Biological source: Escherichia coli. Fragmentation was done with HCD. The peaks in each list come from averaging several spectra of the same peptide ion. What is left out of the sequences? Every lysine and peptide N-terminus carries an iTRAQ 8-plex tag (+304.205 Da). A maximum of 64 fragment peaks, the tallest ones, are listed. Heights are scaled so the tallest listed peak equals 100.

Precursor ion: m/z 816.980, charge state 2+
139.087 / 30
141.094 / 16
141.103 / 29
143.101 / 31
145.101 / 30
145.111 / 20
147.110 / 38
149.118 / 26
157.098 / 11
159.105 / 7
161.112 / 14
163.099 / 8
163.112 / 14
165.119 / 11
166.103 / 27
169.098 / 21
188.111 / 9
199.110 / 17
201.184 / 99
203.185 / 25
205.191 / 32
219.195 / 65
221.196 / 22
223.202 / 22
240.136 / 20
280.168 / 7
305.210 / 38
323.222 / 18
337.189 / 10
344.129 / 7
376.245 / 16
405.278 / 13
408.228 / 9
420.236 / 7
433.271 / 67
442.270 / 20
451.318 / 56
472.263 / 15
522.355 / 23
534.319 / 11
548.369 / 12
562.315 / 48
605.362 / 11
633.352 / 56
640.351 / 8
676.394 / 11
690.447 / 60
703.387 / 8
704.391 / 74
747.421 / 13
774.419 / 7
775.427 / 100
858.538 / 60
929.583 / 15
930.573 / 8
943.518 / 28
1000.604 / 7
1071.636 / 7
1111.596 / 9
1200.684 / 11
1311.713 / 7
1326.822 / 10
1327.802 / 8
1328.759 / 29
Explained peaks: 451.318 = y1 +K, 522.355 = y2 +A, 690.447 = y4 +PA, 858.538 = y6 +PA, 929.583 = y7 +A, 1000.604 = y8 +A, 1071.636 = y9 +A, 1200.684 = y10 +E, 433.271 = b1 +Q, 562.315 = b2 +E, 633.352 = b3 +A, 704.391 = b4 +A, 775.427 = b5 +A, 943.518 = b7 +PA, 1111.596 = b9 +PA, 405.278 = a1, 534.319 = a2, 605.362 = a3, 676.394 = a4, 747.421 = a5, 141.103 = internal AP-CO, 169.098 = internal AP, 240.136 = internal AAP, 337.189 = internal APAP, 408.228 = internal PAPAA, 305.210 = whole tag, 930.573 = y7 13C
Candidate: QEAAAPAPAAK (prob. 0.99)
Modifications: only the fixed ones
Chemical formula: C58[13C]14H121N19[15N]2O21
Share of listed intensity explained: 52%
Bond coverage: 8 of 10
From protein: Dihydrolipoyllysine-residue acetyltransferase component of pyruvate dehydrogenase complex (aceF, P06959)